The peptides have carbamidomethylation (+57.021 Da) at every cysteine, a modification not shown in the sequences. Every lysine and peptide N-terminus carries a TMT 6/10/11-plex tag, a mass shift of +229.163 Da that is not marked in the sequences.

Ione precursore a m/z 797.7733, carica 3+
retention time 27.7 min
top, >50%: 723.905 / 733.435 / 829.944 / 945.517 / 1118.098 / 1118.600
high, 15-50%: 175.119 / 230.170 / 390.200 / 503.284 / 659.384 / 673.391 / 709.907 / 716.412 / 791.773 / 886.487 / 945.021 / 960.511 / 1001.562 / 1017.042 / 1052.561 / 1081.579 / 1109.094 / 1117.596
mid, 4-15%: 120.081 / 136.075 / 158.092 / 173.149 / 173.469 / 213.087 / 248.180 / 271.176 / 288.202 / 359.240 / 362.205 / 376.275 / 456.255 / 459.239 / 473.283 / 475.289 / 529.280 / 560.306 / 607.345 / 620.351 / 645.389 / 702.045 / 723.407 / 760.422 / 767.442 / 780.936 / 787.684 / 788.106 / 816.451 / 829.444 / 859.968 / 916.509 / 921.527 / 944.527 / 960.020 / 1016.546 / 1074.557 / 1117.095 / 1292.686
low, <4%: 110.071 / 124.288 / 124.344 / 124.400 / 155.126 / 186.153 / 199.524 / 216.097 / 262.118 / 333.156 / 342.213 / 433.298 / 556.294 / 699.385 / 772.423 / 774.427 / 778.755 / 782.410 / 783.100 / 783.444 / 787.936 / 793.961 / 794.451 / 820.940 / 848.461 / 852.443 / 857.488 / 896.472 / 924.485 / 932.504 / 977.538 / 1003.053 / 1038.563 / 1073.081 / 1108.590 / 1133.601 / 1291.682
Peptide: CIGLSAEKEPDIFNAIR [high, 99%]
Modified residues: only the fixed ones
Elemental formula: C100[13C]8H177N25[15N]2O31S
Monoisotopic mass: 2390.3034 Da
Mass error: -2.2 ppm
Intensity explained: 66%
Backbone bonds with an ion: 16 of 16
Protein: Phosphoenolpyruvate carboxykinase (ATP) (CTHT_0044390, G0S935)
Order not fixed by the main ion series: none
Fragment assignments: imm F 120.081, y1-NH3 158.092, y1 175.119, int. PD 213.087, tag ion 230.170, int. FN 262.118, y2-NH3 271.176, y2 288.202, int. FNA 333.156, y3-NH3 342.213, y3 359.240, a1 362.205, b1 390.200, y4-NH3 456.255, y4 473.283, a2 475.289, b2 503.284, b3 560.306, y5 620.351, b8²⁺ 659.384, b4 673.391, int. KEPD 699.385, y10²⁺ 716.412, b9²⁺ 723.905, y6 733.435, b5 760.422, y11²⁺ 780.936, p-H2O³⁺ 791.773, y12²⁺ 816.451, b11-H2O²⁺ 820.940, b11²⁺ 829.944, y7 848.461, y13²⁺ 859.968, b12²⁺ 886.487, y14²⁺ 916.509, a7 932.504, y15²⁺ 945.021, y8 945.517, b13²⁺ 960.020, b7 960.511, y16²⁺ 1001.562, b14²⁺ 1017.042, b15²⁺ 1052.561, y9 1074.557, b16²⁺ 1109.094

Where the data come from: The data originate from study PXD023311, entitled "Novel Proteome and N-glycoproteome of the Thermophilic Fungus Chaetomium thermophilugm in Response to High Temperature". The sample originates from Thermochaetoides thermophila. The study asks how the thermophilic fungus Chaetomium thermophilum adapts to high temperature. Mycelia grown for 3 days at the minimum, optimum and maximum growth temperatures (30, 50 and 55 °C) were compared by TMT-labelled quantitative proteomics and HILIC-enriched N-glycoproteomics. Sample conditions: strain: CGMCC 3.17990; material: mycelium; medium: CCM medium; time: 3 days growth; temperature: 30, 50 and 55 °C mixed in one TMT set; fraction: 9. Peptides were produced with trypsin as the protease. The spectra come from Q Exactive Plus, and fragmentation was by HCD.